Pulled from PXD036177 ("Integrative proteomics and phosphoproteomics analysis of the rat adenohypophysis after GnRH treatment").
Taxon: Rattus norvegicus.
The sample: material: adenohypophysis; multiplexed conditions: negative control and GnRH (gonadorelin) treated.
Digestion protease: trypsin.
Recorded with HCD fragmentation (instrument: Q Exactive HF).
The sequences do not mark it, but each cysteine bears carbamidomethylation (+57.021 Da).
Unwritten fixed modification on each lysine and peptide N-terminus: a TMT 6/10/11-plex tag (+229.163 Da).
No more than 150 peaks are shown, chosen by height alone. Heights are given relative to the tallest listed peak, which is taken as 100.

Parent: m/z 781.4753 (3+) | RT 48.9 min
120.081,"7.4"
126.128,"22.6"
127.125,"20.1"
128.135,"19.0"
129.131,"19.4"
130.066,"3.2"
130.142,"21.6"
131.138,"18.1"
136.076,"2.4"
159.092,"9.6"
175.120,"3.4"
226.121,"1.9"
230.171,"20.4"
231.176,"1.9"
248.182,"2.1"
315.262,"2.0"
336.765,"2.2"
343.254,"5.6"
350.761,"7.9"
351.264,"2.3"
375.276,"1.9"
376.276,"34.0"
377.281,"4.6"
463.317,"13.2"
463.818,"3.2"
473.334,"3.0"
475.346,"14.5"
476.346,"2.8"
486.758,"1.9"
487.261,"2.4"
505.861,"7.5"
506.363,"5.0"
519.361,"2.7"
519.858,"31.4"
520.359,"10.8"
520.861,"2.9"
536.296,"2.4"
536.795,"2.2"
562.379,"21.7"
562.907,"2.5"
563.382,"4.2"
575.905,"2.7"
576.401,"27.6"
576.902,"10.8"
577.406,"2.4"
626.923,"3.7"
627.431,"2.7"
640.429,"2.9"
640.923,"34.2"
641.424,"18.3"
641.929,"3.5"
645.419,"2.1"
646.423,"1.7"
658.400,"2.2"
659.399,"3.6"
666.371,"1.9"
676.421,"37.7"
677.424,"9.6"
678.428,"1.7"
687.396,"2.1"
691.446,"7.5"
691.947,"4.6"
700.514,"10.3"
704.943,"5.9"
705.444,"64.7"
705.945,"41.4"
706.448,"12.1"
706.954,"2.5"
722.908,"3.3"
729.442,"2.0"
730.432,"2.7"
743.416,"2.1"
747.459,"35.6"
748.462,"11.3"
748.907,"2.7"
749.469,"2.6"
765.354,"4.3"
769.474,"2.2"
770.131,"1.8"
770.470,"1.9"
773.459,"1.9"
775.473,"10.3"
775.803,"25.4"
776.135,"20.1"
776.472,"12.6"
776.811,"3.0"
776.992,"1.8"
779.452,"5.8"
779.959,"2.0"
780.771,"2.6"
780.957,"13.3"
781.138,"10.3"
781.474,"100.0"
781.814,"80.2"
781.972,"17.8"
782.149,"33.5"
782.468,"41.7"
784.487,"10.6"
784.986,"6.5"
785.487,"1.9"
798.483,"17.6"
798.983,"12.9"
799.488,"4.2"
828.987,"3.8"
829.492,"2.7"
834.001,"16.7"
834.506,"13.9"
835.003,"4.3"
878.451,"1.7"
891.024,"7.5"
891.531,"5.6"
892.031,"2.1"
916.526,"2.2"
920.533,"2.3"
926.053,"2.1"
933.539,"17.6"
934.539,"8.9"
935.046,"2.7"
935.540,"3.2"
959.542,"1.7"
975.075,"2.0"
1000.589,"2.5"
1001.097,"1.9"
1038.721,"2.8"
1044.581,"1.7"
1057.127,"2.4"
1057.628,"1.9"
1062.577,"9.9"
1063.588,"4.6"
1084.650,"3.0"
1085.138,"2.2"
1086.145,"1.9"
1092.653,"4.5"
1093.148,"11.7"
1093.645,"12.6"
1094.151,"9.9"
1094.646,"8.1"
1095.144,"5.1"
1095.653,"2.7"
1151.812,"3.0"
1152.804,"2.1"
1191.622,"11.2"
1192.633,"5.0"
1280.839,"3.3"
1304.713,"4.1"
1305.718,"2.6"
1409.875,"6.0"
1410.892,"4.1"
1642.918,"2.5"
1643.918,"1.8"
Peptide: LKPQLIEEWANSVK
Match confidence: 99%
Other possibilities: none found
Modifications: only the fixed ones
Calculated mass: 2341.3978 Da
Error: +2.7 ppm
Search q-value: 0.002
From protein: Neuroserpin (Serpini1, Q9JLD2)
Neutral mass: 2341.404 Da
Peptide ends: one end was not made by the enzyme
Order taken from the database: P3-Q4
Identified fragments: 126.128 (reporter ion); 127.125 (reporter ion); 128.135 (reporter ion); 129.131 (reporter ion); 130.142 (reporter ion); 131.138 (reporter ion); 159.092 (imm(W)); 226.121 (internal PQ); 230.171 (intact tag); 231.176 (intact tag M+1); 315.262 (a1); 343.254 (b1); 350.761 (b2(2+)); 351.264 (b2(2+) M+1); 376.276 (y1); 377.281 (y1 M+1); 463.317 (b4(2+)); 463.818 (b4(2+) M+1); 475.346 (y2); 476.346 (y2 M+1); 519.858 (b5(2+)); 520.359 (b5(2+) M+1); 520.861 (b5(2+) M+2); 562.379 (y3); 563.382 (y3 M+1); 576.401 (b6(2+)); 576.902 (b6(2+) M+1); 577.406 (b6(2+) M+2); 640.923 (b7(2+)); 641.424 (b7(2+) M+1); 641.929 (b7(2+) M+2); 659.399 (y4-NH3); 676.421 (y4); 677.424 (y4 M+1); 678.428 (y4 M+2); 700.514 (b2); 705.444 (b8(2+)); 705.945 (b8(2+) M+1); 706.448 (b8(2+) M+2); 706.954 (b8(2+) M+3); 729.442 (y5-H2O); 730.432 (y5-NH3); 747.459 (y5); 748.462 (y5 M+1); 749.469 (y5 M+2); 775.473 (p-H2O(3+)); 775.803 (p-NH3(3+)); 776.135 (p-NH3(3+) M+1); 776.472 (p-NH3(3+) M+2); 776.811 (p-NH3(3+) M+3); 781.474 (p(3+)); 781.814 (p(3+) M+1); 782.149 (p(3+) M+2); 798.483 (b9(2+)); 798.983 (b9(2+) M+1); 799.488 (b9(2+) M+2); 834.001 (b10(2+)); 834.506 (b10(2+) M+1); 835.003 (b10(2+) M+2); 891.024 (b11(2+)); 891.531 (b11(2+) M+1); 892.031 (b11(2+) M+2); 933.539 (y6); 934.539 (y6 M+1); 935.540 (y6 M+2); 975.075 (b13-H2O(2+)); 1000.589 (y13(2+)); 1001.097 (y13(2+) M+1); 1062.577 (y7); 1063.588 (y7 M+1); 1191.622 (y8); 1192.633 (y8 M+1); 1280.839 (b7); 1304.713 (y9); 1305.718 (y9 M+1); 1409.875 (b8); 1642.918 (y12); 1643.918 (y12 M+1)